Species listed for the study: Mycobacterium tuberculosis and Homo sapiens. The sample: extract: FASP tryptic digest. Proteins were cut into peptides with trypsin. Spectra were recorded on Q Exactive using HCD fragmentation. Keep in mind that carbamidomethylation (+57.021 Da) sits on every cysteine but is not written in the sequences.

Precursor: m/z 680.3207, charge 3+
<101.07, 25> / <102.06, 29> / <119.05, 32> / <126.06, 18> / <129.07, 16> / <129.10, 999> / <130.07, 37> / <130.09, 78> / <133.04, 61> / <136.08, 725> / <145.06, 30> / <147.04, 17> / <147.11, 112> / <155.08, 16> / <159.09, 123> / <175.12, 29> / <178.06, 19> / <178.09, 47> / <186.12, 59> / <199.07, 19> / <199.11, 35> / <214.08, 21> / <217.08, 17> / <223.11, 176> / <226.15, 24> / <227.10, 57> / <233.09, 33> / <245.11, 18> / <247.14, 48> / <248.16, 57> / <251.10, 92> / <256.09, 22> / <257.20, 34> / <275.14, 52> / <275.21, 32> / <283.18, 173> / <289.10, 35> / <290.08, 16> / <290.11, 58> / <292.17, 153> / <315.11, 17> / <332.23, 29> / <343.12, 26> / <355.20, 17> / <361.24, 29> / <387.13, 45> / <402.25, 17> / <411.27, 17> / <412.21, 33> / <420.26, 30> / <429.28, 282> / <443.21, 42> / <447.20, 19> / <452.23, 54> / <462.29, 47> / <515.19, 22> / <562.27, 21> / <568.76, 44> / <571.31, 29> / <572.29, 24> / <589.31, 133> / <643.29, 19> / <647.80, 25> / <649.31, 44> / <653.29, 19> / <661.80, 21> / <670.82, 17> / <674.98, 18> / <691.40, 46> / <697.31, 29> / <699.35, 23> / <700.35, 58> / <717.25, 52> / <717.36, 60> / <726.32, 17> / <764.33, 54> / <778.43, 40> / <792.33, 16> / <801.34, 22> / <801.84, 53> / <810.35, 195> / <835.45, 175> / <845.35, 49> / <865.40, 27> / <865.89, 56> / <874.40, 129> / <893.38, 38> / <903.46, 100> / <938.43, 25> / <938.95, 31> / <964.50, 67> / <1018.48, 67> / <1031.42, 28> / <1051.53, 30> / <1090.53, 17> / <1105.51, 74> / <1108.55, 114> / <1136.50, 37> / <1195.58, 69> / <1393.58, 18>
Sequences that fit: {"YKKPECQSDWQCPGKK": "high, 99%"}
Mods: only the fixed ones; Precursor error: +0.1 ppm; Organism: Homo sapiens; Precursor neutral mass: 2037.940 Da; Residues whose order the peaks leave open: Y1-K2, P4-E5, C6-Q7
What each peak is: y1-H2O+ at 129.10, imm(Y) at 136.08, y4+ at 429.28, y13++ at 810.35, int PGK at 283.18, b2+ at 292.17, y5+ at 589.31, y14++ at 874.40, imm(W) at 159.09, y1+ at 147.11, y7+ at 903.46, y1-NH3+ at 130.09, y9+ at 1105.51, y8+ at 1018.48, imm(C(cam)) at 133.04, int GK at 186.12, y6-NH3+ at 700.35, int PE at 227.10, y14-NH3++ at 865.89, y7++ at 452.23, y13-NH3++ at 801.84, b2-NH3+ at 275.14, int PECQSD at 717.25, int PEC at 387.13, b9++ at 568.76, int CPGK at 443.21, b9+ at 1136.50, int CQ at 289.10, int PE-CO at 199.11, y2-H2O+ at 257.20, y2+ at 275.21, b3+ at 420.26, y11++ at 697.31, y3+ at 332.23, imm(E) at 102.06, y14-H2O++ at 865.40, imm(Q) at 101.07, y5-NH3+ at 572.29, int KP at 226.15, int PECQ at 515.19, y13-H2O++ at 801.34, b10++ at 661.80, b10-NH3++ at 653.29, b3-H2O+ at 402.25, int CPG at 315.11, y4-H2O+ at 411.27, int KPE at 355.20, int PG at 155.08, int EC at 290.08
Looks chimeric with: YSGSEGSTQTLTK/2 at m/z 679.82, with y2+ at 248.16, b2+ at 251.10, y3+ at 361.24, y4+ at 462.29, y6+ at 691.40, y7+ at 778.43, y8+ at 835.45, y9+ at 964.50, y10+ at 1051.53, y11+ at 1108.55, y12+ at 1195.58